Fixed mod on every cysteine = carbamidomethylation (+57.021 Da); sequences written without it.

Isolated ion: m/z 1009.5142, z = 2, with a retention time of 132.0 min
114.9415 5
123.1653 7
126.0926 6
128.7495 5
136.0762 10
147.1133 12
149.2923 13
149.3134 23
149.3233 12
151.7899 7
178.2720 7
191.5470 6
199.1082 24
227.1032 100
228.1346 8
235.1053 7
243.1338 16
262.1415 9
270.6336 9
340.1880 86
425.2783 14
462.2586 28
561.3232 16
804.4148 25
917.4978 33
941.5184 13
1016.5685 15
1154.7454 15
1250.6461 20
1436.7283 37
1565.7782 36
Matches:
1. PEIIEGEFSVLDQVSIDK (good)
Chemical formula: C90H144N20O32
Calculated mass: 2017.0256 Da
Precursor error: -5.8 ppm
Cleavages seen: 11 of 17
Observed mass: 2017.014 Da
Assignments:
  147.1133 y1
  262.1415 y2
  462.2586 y4
  561.3232 y5
  804.4148 y7
  917.4978 y8
  1016.5685 y9
  1436.7283 y13
  1565.7782 y14
  227.1032 b2
  340.1880 b3
  199.1082 a2
  228.1346 int(QV)
  243.1338 int(EI)

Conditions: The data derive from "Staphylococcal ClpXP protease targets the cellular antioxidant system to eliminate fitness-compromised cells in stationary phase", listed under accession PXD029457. Sample species: Staphylococcus aureus. Digested with trypsin. The instrument used was Orbitrap Fusion Lumos.